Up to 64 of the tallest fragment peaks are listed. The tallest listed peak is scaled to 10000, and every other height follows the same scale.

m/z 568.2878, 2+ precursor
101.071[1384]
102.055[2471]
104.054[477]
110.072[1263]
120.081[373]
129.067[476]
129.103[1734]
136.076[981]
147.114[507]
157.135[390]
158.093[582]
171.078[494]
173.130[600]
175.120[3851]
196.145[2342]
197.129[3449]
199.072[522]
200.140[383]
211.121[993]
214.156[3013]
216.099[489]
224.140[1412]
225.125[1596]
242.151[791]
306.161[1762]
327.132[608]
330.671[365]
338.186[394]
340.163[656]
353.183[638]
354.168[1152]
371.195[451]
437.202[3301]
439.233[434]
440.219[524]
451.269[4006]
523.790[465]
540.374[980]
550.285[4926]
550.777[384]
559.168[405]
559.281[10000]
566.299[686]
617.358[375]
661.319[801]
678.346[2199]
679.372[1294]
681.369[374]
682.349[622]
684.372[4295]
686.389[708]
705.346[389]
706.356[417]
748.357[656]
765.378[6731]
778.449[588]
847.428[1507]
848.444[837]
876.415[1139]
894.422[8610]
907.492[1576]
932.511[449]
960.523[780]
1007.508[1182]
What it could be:
  QLESQLMMR, high, 99%
PTMs: none | Elemental formula: C46H82N14O15S2 | Calculated mass: 1134.5525 Da | Precursor error: +7.5 ppm | Cleavages seen: 8 of 8 | Observed mass: 1134.561 Da
Peak assignments:
* 101.071 = a1
* 102.055 = immonium E
* 104.054 = immonium M
* 158.093 = y1-NH3
* 175.120 = y1
* 214.156 = a2
* 216.099 = internal-SQ
* 224.140 = b2-H2O
* 225.125 = b2-NH3
* 242.151 = b2
* 306.161 = y2
* 353.183 = b3-H2O
* 354.168 = b3-NH3
* 371.195 = b3
* 437.202 = y3
* 440.219 = b4-H2O
* 550.285 = y4
* 559.281 = precursor-H2O^2+
* 661.319 = y5-NH3
* 678.346 = y5
* 682.349 = b6-NH3
* 748.357 = y6-NH3
* 765.378 = y6
* 876.415 = y7-H2O
* 894.422 = y7
* 1007.508 = y8

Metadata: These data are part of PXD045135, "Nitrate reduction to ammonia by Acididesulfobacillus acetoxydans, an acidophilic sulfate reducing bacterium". The sample comes from Acididesulfobacillus acetoxydans. Conditions of this sample: strain: DSM 29876; material: cells; medium: anoxic basal medium with glycerol and yeast extract; time: mid-exponential phase; treatment: nitrate as electron acceptor (20 mM nitrate). Digested with trypsin. Run on Orbitrap Exploris 480, fragmented with HCD.